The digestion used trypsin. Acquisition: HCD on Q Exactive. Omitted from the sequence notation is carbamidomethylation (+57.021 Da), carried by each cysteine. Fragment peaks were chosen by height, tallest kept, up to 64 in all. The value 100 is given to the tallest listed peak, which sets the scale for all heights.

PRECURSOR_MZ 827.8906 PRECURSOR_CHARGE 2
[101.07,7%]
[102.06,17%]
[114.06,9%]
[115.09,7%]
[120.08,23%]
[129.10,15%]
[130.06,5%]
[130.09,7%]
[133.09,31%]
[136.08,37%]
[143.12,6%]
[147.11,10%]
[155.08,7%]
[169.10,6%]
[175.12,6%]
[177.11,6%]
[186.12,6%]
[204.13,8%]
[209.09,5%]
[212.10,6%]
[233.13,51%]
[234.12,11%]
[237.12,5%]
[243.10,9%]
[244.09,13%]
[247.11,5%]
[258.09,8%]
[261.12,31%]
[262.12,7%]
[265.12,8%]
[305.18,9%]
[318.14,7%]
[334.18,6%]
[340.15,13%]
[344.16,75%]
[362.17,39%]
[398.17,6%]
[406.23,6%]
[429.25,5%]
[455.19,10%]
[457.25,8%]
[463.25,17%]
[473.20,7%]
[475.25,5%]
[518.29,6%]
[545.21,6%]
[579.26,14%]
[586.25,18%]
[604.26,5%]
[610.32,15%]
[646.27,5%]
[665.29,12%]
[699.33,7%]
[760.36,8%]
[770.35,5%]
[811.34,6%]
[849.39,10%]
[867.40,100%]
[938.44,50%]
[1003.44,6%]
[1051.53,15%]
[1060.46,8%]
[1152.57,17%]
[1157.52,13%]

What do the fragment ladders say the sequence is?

Since the precursor at m/z 827.8906 has charge 2+, its neutral mass is 1653.767 Da.

Beginning at water plus a proton (19.018), read the y ions from the C-terminus:
y1 147.11: +128.09 = K
y2 204.13: +57.02 = G
y3 305.18: +101.05 = T
y4 406.23: +101.05 = T
y5 463.25: +57.02 = G
y6 610.32: +147.07 = F
y7 770.35: +160.03 = C(+57.02)
y8 867.40: +97.05 = P
y9 938.44: +71.04 = A
y10 1051.53: +113.09 = L/I
y11 1152.57: +101.04 = T
Beyond the last y ion, up to the whole peptide (MH+): 502.20 = residues left unassigned

b-ion series, N-terminus onward, starting at 1.007 (a proton):
b1 114.06: +113.05 = A with the terminal +42.01
b2 243.10: +129.04 = E
b3 340.15: +97.05 = P
b5 604.26: +264.11 = possibly T + Y (order not shown)

The complement of y 1152.57 lies 163.06 from b 340.15: Y

Peptide matched to the spectrum: (ac)-AEPYTLAPCFGTTGK, computed mass 1653.771 Da. The mass differences alone cannot distinguish L from I.

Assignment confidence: very high, 99%
Peak annotations: 102.06 is Imm-E; 114.06 is b1; 120.08 is Imm-F; 129.10 is y1-H2O; 130.09 is y1-NH3; 136.08 is Imm-Y; 147.11 is y1; 169.10 is int. AP; 186.12 is y2-H2O; 204.13 is y2; 233.13 is int. PY-CO; 237.12 is int. YT-CO; 243.10 is b2; 247.11 is int. YT-H2O; 258.09 is int. PC; 261.12 is int. PY; 265.12 is int. YT; 305.18 is y3; 340.15 is b3; 344.16 is int. PYT-H2O; 362.17 is int. PYT; 406.23 is y4; 463.25 is y5; 475.25 is int. PYTL; 586.25 is b5-H2O; 604.26 is b5; 610.32 is y6; 699.33 is b6-H2O; 770.35 is y7; 849.39 is y8-H2O; 867.40 is y8; 938.44 is y9; 1051.53 is y10; 1152.57 is y11